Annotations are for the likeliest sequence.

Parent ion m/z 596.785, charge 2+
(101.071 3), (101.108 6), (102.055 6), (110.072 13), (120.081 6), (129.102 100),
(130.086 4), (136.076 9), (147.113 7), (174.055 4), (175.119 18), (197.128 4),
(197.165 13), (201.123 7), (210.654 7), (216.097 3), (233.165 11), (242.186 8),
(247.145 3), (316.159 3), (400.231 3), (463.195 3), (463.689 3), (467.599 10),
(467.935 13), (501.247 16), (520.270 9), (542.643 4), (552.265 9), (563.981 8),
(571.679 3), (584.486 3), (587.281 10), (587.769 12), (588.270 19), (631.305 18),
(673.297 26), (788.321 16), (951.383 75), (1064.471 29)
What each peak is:
  175.119 y1
  501.247 y3
  673.297 y5
  788.321 y6
  951.383 y7
  1064.471 y8
  242.186 b2
  520.270 b4
  101.108 a1
  588.270 prec-NH3(2+)
  136.076 imm(Y)
Leading candidate: KIYN(deam)GDYYR (99%)
Mods: deamidation on N4 | Molecular formula: C55H77N13O17 | Theoretical neutral mass: 1191.5560 Da | Precursor neutral mass: 1191.555 Da

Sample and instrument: Species of origin: Homo sapiens. Conditions of this sample: material: cultured breast cancer cells. The protease used was trypsin. Ions fragmented via HCD.